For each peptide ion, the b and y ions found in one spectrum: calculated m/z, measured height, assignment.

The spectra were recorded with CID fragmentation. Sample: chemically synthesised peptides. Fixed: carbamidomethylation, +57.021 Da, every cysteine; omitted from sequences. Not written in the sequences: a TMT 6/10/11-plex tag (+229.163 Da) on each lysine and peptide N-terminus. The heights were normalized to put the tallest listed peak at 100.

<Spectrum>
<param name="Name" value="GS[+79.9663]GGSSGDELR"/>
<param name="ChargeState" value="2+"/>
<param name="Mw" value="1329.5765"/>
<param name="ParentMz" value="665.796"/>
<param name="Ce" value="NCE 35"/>
<mass>287.19 288.20 382.18 410.69 417.25 439.20 454.19 511.21 522.70 532.27 568.23 589.29 655.27 676.33 742.30 763.36 799.32 820.38 877.40 914.35 1043.39 1044.40 1156.47</mass>
<abundance>10 64 3 2 79 4 23 8 2 11 40 17 5 14 2 9 6 9 100 61 45 16 19</abundance>
<ann>"b1" "y2" "y7(2+)" "y8(2+)" "y3" "y9(2+)" "b2" "b3" "y10(2+)" "y4" "b4" "y5" "b5" "y6" "b6" "y7" "b7" "y8" "y9" "b8" "b9" "y10" "b10"</ann>
</Spectrum>

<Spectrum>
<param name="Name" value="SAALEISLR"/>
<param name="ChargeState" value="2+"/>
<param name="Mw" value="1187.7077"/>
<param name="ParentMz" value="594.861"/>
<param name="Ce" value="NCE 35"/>
<mass>175.12 288.20 317.20 375.24 388.24 459.28 488.32 572.36 617.36 701.40 730.45 801.48 814.49 872.52 901.52 1014.60</mass>
<abundance>7 4 11 4 10 21 86 28 6 100 11 14 38 18 23 6</abundance>
<ann>"y1" "y2" "b1" "y3" "b2" "b3" "y4" "b4" "y5" "b5" "y6" "y7" "b6" "y8" "b7" "b8"</ann>
</Spectrum>

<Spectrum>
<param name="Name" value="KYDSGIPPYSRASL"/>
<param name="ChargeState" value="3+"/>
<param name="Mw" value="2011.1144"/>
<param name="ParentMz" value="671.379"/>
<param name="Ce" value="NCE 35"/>
<mass>294.22 375.75 397.21 433.26 446.27 476.78 505.29 533.30 561.83 587.43 610.36 658.88 696.37 740.42 783.93 793.42 865.52 890.47 1003.56 1009.57 1060.58 1122.66 1147.61</mass>
<abundance>2 3 14 100 55 7 47 5 70 2 5 2 7 4 1 28 3 89 1 10 3 28 23</abundance>
<ann>"b1(2+)" "b2(2+)" "y7(2+)" "b3(2+)" "y4" "b4(2+)" "b5(2+)" "y5" "b6(2+)" "b1" "b7(2+)" "b8(2+)" "y6" "b9(2+)" "b10(2+)" "y7" "b3" "y8" "y9" "b5" "y10" "b6" "y11"</ann>
</Spectrum>

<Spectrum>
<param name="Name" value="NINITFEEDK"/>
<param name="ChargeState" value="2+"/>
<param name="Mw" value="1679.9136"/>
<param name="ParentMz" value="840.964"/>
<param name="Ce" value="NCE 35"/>
<mass>344.21 376.28 457.30 491.30 571.34 620.35 684.42 749.39 785.47 896.46 932.54 997.50 1061.58 1110.59 1190.63 1224.63 1305.65 1337.71</mass>
<abundance>38 100 30 25 67 34 48 30 34 37 15 85 33 30 21 54 97 18</abundance>
<ann>"b1" "y1" "b2" "y2" "b3" "y3" "b4" "y4" "b5" "y5" "b6" "y6" "b7" "y7" "b8" "y8" "b9" "y9"</ann>
</Spectrum>

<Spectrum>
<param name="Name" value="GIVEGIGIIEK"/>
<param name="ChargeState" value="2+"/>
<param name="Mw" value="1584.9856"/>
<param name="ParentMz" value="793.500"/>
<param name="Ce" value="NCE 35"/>
<mass>376.28 400.28 479.81 499.34 505.32 593.87 618.40 628.39 650.41 685.41 731.49 788.51 798.49 901.59 958.61 968.60 1186.72 1210.72</mass>
<abundance>100 67 1 1 1 2 58 58 2 2 4 10 24 1 72 55 59 61</abundance>
<ann>"y1" "b2" "y7(2+)" "b3" "y2" "y9(2+)" "y3" "b4" "y10(2+)" "b5" "y4" "y5" "b6" "y6" "y7" "b8" "y9" "b10"</ann>
</Spectrum>

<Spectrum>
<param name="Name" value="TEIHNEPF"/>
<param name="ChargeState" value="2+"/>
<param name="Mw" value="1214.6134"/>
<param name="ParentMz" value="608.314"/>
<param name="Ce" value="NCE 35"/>
<mass>263.14 355.71 392.18 412.73 460.26 477.25 506.22 525.77 573.34 643.28 710.40 756.37 824.45 953.49</mass>
<abundance>40 8 1 22 9 100 4 11 11 2 16 4 11 68</abundance>
<ann>"y2" "b4(2+)" "y3" "b5(2+)" "b2" "b6(2+)" "y4" "b7(2+)" "b3" "y5" "b4" "y6" "b5" "b6"</ann>
</Spectrum>

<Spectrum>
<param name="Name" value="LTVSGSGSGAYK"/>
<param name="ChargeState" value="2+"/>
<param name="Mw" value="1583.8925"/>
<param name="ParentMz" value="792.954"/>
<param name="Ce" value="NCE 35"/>
<mass>343.25 376.28 444.30 539.34 543.37 610.38 621.83 630.40 667.40 687.42 754.43 774.46 811.45 831.48 898.48 918.51 955.50 975.53 1042.54 1046.57 1141.61 1209.63 1242.65</mass>
<abundance>36 30 46 33 37 9 2 28 29 18 17 38 31 13 22 17 51 13 100 28 38 22 66</abundance>
<ann>"b1" "y1" "b2" "y2" "b3" "y3" "y11(2+)" "b4" "y4" "b5" "y5" "b6" "y6" "b7" "y7" "b8" "y8" "b9" "y9" "b10" "y10" "b11" "y11"</ann>
</Spectrum>

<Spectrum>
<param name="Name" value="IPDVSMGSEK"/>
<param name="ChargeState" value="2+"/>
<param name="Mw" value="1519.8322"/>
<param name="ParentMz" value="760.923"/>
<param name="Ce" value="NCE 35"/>
<mass>343.25 376.28 505.32 555.33 589.80 592.35 649.37 654.40 741.43 780.41 867.44 872.47 929.50 966.51 1016.53 1081.54 1145.57 1178.59</mass>
<abundance>31 11 1 28 5 3 7 6 3 6 11 3 1 36 2 2 6 100</abundance>
<ann>"b1" "y1" "y2" "b3" "y9(2+)" "y3" "y4" "b4" "b5" "y5" "y6" "b6" "b7" "y7" "b8" "y8" "b9" "y9"</ann>
</Spectrum>

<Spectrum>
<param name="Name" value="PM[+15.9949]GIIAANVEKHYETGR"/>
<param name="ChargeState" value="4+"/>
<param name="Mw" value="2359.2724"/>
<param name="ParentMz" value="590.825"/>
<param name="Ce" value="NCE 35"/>
<mass>333.19 373.88 381.68 416.89 449.91 462.23 474.26 487.93 511.61 531.28 535.28 560.31 572.98 579.34 610.67 625.29 629.68 633.69 644.36 674.36 676.70 710.39 729.39 731.39 757.45 762.35 766.90 799.97 802.42 828.49 858.97 899.52 1013.57</mass>
<abundance>8 12 12 4 4 17 12 17 33 29 33 42 67 67 4 100 12 21 75 38 25 4 17 83 33 21 88 17 96 17 46 8 8</abundance>
<ann>"y3" "y7(3+)" "y6(2+)" "y8(3+)" "y9(3+)" "y4" "b2" "y10(3+)" "y11(3+)" "b3" "y12(3+)" "y7(2+)" "y13(3+)" "b12(3+)" "y14(3+)" "y5" "y15(3+)" "b13(3+)" "b4" "y9(2+)" "b14(3+)" "b15(3+)" "b16(3+)" "y10(2+)" "b5" "y6" "y11(2+)" "b11(2+)" "y12(2+)" "b6" "y13(2+)" "b7" "b8"</ann>
</Spectrum>

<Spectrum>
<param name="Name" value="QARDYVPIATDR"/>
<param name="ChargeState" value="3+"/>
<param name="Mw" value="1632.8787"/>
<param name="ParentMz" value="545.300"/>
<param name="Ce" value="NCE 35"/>
<mass>175.12 293.19 336.69 350.70 358.23 391.19 429.27 432.23 462.23 467.75 481.77 525.27 530.29 575.31 586.83 603.32 622.35 638.84 672.37 700.39 730.39 771.44 863.46 934.50 962.53 1049.53</mass>
<abundance>11 5 7 32 2 1 2 13 9 11 19 4 18 4 15 2 10 2 34 1 100 2 1 8 8 2</abundance>
<ann>"y1" "b3(2+)" "y6(2+)" "b4(2+)" "b1" "y3" "b2" "b5(2+)" "y4" "y8(2+)" "b6(2+)" "y9(2+)" "b7(2+)" "y5" "b8(2+)" "y10(2+)" "b9(2+)" "y11(2+)" "y6" "b4" "b11(2+)" "y7" "b5" "y8" "b6" "y9"</ann>
</Spectrum>

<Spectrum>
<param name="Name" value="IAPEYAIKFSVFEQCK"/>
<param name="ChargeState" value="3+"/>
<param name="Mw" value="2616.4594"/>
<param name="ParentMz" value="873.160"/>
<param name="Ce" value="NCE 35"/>
<mass>343.25 376.28 414.29 536.31 637.33 640.39 664.36 672.92 746.45 789.97 793.41 803.45 815.96 839.50 874.49 908.02 913.04 940.48 977.56 987.57 989.55 1039.54 1041.59 1054.07 1102.59 1121.60 1126.58 1138.11 1273.64 1344.83 1630.90</mass>
<abundance>22 11 30 12 1 12 21 21 12 40 17 10 24 36 2 11 20 32 28 11 24 13 8 6 100 11 21 77 18 2 3</abundance>
<ann>"b1" "y1" "b2" "y2" "y8(2+)" "b4" "y3" "b8(2+)" "b9(2+)" "b10(2+)" "y4" "b5" "y9(2+)" "b11(2+)" "b6" "y11(2+)" "b12(2+)" "y5" "b13(2+)" "b7" "y12(2+)" "y6" "b14(2+)" "y13(2+)" "y14(2+)" "b15(2+)" "y7" "y15(2+)" "y8" "b8" "y9"</ann>
</Spectrum>

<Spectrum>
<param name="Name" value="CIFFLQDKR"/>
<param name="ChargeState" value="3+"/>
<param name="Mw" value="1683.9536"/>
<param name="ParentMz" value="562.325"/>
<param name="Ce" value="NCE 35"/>
<mass>175.12 266.69 324.21 388.23 390.20 444.78 503.28 518.31 532.38 591.85 647.40 648.39 650.35 755.93 797.42 910.51 1038.56 1153.59</mass>
<abundance>3 100 5 1 6 1 7 2 11 5 1 10 11 10 14 5 2 27</abundance>
<ann>"y1" "y2(2+)" "y3(2+)" "y4(2+)" "b1" "y5(2+)" "b2" "y6(2+)" "y2" "y7(2+)" "y3" "y8(2+)" "b3" "b8(2+)" "b4" "b5" "b6" "b7"</ann>
</Spectrum>

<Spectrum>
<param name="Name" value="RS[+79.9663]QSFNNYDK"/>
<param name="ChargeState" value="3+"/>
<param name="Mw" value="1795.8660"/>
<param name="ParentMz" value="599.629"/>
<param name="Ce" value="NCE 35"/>
<mass>193.64 246.15 277.14 327.69 341.17 376.28 384.71 386.27 441.73 458.22 491.30 515.26 553.27 558.78 572.26 622.81 653.79 654.37 681.33 706.31 711.31 768.41 882.45 915.43 1029.52 1116.55 1244.61</mass>
<abundance>4 1 7 4 5 100 15 6 4 15 97 90 6 8 61 7 49 90 7 1 62 44 35 3 19 9 2</abundance>
<ann>"b1(2+)" "y2(2+)" "b2(2+)" "y3(2+)" "b3(2+)" "y1" "y4(2+)" "b1" "y5(2+)" "b5(2+)" "y2" "y6(2+)" "b2" "y7(2+)" "b7(2+)" "y8(2+)" "b8(2+)" "y3" "b3" "y9(2+)" "b9(2+)" "y4" "y5" "b5" "y6" "y7" "y8"</ann>
</Spectrum>